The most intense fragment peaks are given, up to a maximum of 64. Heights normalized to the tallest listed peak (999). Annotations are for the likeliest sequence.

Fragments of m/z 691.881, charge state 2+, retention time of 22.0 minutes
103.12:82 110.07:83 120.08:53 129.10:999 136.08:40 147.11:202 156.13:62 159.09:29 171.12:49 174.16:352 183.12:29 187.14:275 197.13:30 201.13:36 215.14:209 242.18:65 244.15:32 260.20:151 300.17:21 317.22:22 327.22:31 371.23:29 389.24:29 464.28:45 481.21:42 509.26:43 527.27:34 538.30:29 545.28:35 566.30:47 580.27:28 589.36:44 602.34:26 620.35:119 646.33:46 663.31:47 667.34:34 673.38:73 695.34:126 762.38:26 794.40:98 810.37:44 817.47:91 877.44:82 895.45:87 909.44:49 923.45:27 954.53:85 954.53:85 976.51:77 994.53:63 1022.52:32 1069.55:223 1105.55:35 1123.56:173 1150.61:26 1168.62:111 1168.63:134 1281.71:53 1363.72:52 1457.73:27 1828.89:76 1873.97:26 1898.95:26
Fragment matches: 129.10 y(1)-H2O | 187.14 a(2) | 1069.55 y(9) | 215.14 b(2) | 147.11 y(1) | 1123.56 b(10) | 260.20 y(2) | 695.34 b(6) | 1168.62 y(10) | 794.40 b(7) | 817.47 y(7) | 895.45 b(8) | 954.53 y(8) | 110.07 Imm-H | 877.44 b(8)-H2O | 976.51 b(9)-H2O | 994.53 b(9) | 1281.71 y(11) | 566.30 b(5) | 589.36 y(5) | 1105.55 b(10)-H2O | 667.34 a(6) | 197.13 b(2)-H2O | 389.24 y(3) | 371.23 y(3)-H2O | 538.30 a(5) | 1150.61 y(10)-H2O
Sequence: TLVDHEVTVELK
Match probability: 0.99
Runners-up: n/a
PTMs: none | Calculated monoisotopic mass: 1381.7453 Da | Matched intensity: 63% | Backbone bonds with an ion: 11 of 11 | Observed mass: 1381.747 Da | Order not fixed by the main ion series: none

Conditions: Proteins were digested with trypsin.